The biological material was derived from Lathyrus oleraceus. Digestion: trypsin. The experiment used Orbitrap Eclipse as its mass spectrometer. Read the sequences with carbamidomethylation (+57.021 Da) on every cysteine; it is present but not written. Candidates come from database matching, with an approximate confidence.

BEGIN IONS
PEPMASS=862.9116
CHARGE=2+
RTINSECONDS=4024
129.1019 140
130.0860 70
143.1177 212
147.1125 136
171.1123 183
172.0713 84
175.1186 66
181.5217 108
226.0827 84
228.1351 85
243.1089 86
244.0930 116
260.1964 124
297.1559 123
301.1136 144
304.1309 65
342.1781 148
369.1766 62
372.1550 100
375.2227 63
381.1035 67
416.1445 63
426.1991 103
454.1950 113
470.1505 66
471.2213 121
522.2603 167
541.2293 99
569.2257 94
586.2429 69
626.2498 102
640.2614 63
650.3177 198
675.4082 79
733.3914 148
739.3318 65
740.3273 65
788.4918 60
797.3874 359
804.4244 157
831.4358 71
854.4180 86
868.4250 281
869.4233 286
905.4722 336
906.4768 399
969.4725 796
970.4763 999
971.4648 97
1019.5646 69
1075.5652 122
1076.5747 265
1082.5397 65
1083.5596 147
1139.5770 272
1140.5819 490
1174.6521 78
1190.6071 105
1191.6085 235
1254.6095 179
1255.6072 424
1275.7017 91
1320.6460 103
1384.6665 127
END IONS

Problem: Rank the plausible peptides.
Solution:
1) VAGNEDGITAFQM(ox)DIK (prob. 99%)

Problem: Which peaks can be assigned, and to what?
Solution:
969.4725	y8
797.3874	y6
905.4722	y8-CH4SO
869.4233	y7 13C
868.4250	y7
1139.5770	y10
143.1177	a2
650.3177	y5
171.1123	b2
1254.6095	y11
522.2603	y4
804.4244	y7-CH4SO
342.1781	b4
733.3914	y6-CH4SO
301.1136	internal GNE
129.1019	y1-H2O
147.1125	y1
260.1964	y2
471.2213	b5
454.1950	b5-NH3
1190.6071	y11-CH4SO
626.2498	b7-NH3
569.2257	b6-NH3
243.1089	internal AGN
228.1351	b3
130.0860	y1-NH3
586.2429	b6
1082.5397	y9
739.3318	b8-NH3
375.2227	y3
416.1445	internal GNED